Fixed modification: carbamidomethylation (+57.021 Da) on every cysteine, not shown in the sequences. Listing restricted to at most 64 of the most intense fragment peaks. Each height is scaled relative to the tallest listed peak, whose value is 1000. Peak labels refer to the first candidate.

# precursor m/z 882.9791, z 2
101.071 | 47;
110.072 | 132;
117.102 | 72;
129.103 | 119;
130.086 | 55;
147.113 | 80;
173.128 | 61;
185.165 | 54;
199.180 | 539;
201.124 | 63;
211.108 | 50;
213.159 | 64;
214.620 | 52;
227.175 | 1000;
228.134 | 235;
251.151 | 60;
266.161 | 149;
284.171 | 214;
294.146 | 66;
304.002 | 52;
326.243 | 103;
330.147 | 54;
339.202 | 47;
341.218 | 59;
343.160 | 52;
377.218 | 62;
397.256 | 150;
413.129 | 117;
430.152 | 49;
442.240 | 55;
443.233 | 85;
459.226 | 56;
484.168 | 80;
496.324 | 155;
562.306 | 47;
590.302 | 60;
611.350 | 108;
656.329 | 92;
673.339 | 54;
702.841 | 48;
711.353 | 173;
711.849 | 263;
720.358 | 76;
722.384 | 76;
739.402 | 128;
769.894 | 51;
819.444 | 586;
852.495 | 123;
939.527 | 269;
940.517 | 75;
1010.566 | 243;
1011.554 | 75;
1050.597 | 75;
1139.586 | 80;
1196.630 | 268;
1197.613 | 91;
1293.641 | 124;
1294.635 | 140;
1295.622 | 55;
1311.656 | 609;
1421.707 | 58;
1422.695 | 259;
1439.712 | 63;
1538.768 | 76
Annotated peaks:
227.175 b2
1311.656 y12
199.180 a2
939.527 y8
1196.630 y11
711.849 y13-NH3++
1422.695 y13-NH3
1010.566 y9
228.134 internal-VQ
284.171 y2
711.353 y13-H2O++
496.324 y4
397.256 y3
266.161 y2-H2O
1294.635 y12-NH3
110.072 Imm-H
739.402 y6
1293.641 y12-H2O
852.495 y7
129.103 y1-H2O
611.350 y5
326.243 b3
656.329 y12++
147.113 y1
1538.768 y14
722.384 y6-NH3
720.358 y13++
213.159 internal-LV
201.124 internal-SL
1439.712 y13
173.128 internal-SL-CO
251.151 internal-LH
590.302 y11-NH3++
341.218 internal-LVQ
1421.707 y13-H2O
130.086 y1-NH3
185.165 internal-LV-CO
343.160 internal-VQN[Deamidated]
769.894 y14++
101.071 Imm-Q
Hits: {"ILVQN[Deamidated]GEASLQDVLHK": "fairly confident"}
Molecular formula: C77H129N21O26; Error: +1.1 ppm; Intensity explained: 76%; Bonds covered: 13 of 15; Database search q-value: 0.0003; Source protein: Protein translocase subunit SecA (secA, A0AAI8MM41); Location: 52-67; Protein's organism: Helicobacter cinaedi; Residues whose order the peaks leave open: G6-E7

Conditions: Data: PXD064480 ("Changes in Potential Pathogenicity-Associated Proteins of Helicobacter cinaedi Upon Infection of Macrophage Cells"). Species sampled: Helicobacter cinaedi CCUG 18818 = ATCC BAA-847. Experimental condition: strain: ATCC BAA-847. Proteolysis was carried out with trypsin. MS/MS acquired on Q Exactive HF.